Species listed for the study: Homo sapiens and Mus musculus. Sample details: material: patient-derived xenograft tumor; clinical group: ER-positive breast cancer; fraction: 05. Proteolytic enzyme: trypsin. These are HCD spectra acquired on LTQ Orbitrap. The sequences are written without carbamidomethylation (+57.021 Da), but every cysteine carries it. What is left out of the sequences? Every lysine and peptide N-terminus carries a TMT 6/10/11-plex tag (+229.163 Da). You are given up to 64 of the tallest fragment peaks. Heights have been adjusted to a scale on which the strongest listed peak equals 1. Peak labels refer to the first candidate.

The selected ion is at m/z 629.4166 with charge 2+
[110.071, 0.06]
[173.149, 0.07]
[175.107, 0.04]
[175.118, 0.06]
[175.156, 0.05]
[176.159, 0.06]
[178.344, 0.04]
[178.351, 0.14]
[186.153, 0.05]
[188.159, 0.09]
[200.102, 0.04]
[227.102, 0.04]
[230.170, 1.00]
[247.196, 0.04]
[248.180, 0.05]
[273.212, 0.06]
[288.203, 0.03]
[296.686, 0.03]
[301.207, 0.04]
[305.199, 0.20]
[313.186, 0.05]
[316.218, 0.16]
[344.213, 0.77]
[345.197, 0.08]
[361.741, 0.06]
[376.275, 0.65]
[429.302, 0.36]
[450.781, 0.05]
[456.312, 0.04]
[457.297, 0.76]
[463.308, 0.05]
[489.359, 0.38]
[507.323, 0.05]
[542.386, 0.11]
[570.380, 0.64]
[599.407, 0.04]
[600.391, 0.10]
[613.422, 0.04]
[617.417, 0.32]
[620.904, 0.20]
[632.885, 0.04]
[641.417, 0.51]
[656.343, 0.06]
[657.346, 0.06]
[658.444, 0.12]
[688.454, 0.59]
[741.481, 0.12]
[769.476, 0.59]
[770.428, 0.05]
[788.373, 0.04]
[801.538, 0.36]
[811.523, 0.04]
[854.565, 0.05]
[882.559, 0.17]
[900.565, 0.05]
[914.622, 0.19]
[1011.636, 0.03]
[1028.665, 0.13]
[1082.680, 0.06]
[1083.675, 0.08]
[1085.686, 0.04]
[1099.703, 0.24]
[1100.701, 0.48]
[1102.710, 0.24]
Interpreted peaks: 200.102: AQ internal; 230.170: whole tag; 313.186: LAQ internal; 316.218: a1; 344.213: b1; 376.275: y1; 429.302: a2; 457.297: b2; 489.359: y2; 542.386: a3; 570.380: b3; 599.407: y3-H2O; 600.391: y3-NH3; 613.422: a4; 617.417: y3; 620.904: precursor-NH3++; 641.417: b4; 688.454: y4; 741.481: a5; 769.476: b5; 801.538: y5; 854.565: a6; 882.559: b6; 914.622: y6
Rank 1: NLLAQIK - 99%
Elemental formula: C52[13C]8H106N12[15N]2O14 | Monoisotopic mass: 1256.8222 Da | Cleavages seen: 6 of 6 | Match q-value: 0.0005